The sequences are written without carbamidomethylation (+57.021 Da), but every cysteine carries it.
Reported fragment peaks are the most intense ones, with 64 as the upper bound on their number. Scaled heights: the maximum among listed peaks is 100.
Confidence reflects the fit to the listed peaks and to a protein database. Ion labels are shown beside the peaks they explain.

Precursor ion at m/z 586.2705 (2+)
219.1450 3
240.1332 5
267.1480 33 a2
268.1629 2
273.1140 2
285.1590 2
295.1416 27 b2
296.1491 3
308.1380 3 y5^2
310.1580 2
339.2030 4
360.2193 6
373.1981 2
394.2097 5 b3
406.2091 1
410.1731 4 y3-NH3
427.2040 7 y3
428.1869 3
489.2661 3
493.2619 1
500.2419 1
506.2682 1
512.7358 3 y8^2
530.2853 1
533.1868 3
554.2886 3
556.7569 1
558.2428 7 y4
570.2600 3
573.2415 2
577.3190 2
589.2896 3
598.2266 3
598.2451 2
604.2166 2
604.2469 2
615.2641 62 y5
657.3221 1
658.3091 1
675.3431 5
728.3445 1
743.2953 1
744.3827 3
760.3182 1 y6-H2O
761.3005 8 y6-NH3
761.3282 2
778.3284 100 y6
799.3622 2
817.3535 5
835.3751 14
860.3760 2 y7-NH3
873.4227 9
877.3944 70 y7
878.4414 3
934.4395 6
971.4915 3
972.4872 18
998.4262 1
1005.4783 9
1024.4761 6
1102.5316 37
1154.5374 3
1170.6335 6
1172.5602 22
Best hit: FFVYGMHDR (near certain, 99%)
Mods: none; Elemental formula: C55H74N14O13S; Mass error: -1.4 ppm; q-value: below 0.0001; Observed mass: 1170.526 Da; Stretches of unproven order: H7-R9

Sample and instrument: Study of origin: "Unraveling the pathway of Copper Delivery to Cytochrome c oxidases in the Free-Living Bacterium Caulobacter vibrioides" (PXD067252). Organism of origin: Caulobacter vibrioides NA1000. Cleavage enzyme: trypsin. These spectra were measured on timsTOF Pro.